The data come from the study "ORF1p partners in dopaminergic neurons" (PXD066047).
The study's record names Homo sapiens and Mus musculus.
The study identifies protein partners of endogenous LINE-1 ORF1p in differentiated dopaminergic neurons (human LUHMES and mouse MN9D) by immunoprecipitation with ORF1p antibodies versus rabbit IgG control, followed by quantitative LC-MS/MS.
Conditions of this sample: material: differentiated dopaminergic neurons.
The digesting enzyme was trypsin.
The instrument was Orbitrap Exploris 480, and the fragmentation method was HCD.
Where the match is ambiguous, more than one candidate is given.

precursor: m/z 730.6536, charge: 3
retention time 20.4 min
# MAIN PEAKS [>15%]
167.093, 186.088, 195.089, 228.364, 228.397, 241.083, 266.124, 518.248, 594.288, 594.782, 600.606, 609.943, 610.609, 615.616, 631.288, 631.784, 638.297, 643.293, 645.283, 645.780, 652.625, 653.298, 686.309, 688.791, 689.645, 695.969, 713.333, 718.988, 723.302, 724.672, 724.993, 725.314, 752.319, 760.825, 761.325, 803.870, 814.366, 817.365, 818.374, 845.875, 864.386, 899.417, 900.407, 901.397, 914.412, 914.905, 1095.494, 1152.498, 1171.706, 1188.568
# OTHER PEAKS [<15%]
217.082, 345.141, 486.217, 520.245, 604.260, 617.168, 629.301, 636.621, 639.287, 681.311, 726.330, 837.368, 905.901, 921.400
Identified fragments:
* 814.366 = y8
* 901.397 = y9 +S
* 1095.494 = y11 +GH
* 864.386 = b8
* 1152.498 = b12
* 645.283 = b13^2 +H
* 688.791 = b14^2 +S
* 760.825 = b16^2 +SG
* 817.365 = b17^2 +L
* 845.875 = b18^2 +G
* 914.412 = b19^2 +H
* 217.082 = y2-H2O
* 345.141 = y3-H2O
* 653.298 = y6-NH3
* 723.302 = b15-H2O^2
* 752.319 = b16-NH3^2
* 837.368 = b18-NH3^2
* 905.901 = b19-NH3^2
Match: SSSRGPYESGSGHSSGLGHQES (0.90)
Chemical formula: C87H132N30O37 | Matched intensity: 24% | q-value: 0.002 | Protein: Hornerin (HRNR, Q86YZ3) | Taxon: Homo sapiens | Specificity: one end was not made by the enzyme